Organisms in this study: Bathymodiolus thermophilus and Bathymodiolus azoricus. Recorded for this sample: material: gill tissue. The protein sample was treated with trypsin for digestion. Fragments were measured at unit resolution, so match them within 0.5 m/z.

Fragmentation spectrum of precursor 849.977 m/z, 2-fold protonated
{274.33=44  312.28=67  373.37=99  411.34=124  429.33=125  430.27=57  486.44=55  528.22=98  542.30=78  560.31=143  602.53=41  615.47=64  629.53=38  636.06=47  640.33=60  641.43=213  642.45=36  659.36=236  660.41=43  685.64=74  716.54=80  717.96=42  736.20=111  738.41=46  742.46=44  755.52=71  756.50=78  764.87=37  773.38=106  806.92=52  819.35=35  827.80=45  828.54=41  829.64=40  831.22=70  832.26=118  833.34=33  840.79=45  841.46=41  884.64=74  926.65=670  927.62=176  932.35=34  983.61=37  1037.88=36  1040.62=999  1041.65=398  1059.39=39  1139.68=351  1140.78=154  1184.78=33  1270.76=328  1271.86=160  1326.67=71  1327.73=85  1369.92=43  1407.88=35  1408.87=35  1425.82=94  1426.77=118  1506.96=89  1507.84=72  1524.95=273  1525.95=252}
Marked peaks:
y2 +VR 274.33
y3 +V 373.37
y4 +I 486.44
y5 +E 615.47
y6 +T 716.54
y8 +PL 926.65
y9 +N 1040.62
y10 +V 1139.68
y11 +M 1270.76
y11++ 636.06
y12 +V 1369.92
y12++ 685.64
y13++ +T 736.20
b4 429.33
b5 +M 560.31
b6 +V 659.36
b7 +N 773.38
b9 +PL 983.61
b12 +TEI 1326.67
b13 +V 1425.82
b14 +V 1524.95
b3-H2O 312.28
b4-H2O 411.34
b5-H2O 542.30
b6-H2O 641.43
b7-H2O 755.52
b7-NH3 756.50
b13-H2O 1407.88
b13-NH3 1408.87
b14-H2O 1506.96
b6-H2O iso1 642.45
b6 iso1 660.41
y8 iso1 927.62
y9 iso1 1041.65
y10 iso1 1140.78
y11 iso1 1271.86
b14 iso1 1525.95
Proposed peptides:
1. DITVMVNPLTEIVVR (very high, 99%)
Molecular formula: C75H131N19O23S; Calculated monoisotopic mass: 1697.9386 Da; Matched intensity: 80%; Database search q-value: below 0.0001; Measured neutral mass: 1697.939 Da; Order not shown by the fragments: D1-I2, P8-L9